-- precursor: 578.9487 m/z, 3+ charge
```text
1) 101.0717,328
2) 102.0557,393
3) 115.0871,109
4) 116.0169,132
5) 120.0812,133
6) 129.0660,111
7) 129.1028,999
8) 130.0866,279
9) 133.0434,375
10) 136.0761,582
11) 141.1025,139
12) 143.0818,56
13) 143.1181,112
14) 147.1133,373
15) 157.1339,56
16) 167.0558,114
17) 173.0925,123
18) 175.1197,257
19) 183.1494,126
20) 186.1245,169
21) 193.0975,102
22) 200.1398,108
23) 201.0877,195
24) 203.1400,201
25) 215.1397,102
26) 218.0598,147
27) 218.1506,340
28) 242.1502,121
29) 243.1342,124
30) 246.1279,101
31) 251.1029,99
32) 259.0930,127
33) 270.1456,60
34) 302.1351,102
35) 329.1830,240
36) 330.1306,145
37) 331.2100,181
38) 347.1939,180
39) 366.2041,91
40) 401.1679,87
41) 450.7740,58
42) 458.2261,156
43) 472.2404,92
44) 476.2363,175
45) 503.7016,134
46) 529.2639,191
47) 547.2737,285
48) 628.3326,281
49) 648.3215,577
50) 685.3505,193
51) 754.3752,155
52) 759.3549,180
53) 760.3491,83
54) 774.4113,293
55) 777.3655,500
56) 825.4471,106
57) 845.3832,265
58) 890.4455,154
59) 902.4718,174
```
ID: KVEDGVGC[+57.0215]LETAEEAK
Match probability: 0.99
Formula: C71H119N19O29S | Backbone bonds with an ion: 12 of 15 | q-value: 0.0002 | Organism: Equus caballus | Residues the ladder does not order: K1-D4
Interpreted peaks: 147.11 = y1, 218.15 = y2, 347.19 = y3, 476.24 = y4, 547.27 = y5, 648.32 = y6, 777.37 = y7, 890.45 = y8, 472.24 = b4, 529.26 = b5, 628.33 = b6, 685.35 = b7, 845.38 = b8, 129.10 = y1-18, 130.09 = y1-17, 200.14 = y2-18, 329.18 = y3-18, 458.23 = y4-18, 302.14 = int. ETA, 330.13 = int. AEE, 401.17 = int. VEDG, 102.06 = imm(E), 133.04 = imm(C(cam))

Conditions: Material from Equus caballus was analysed. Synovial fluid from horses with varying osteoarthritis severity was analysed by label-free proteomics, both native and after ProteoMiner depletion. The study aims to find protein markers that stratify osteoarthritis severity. Proteins were digested with trypsin. The peptides were measured on Q Exactive.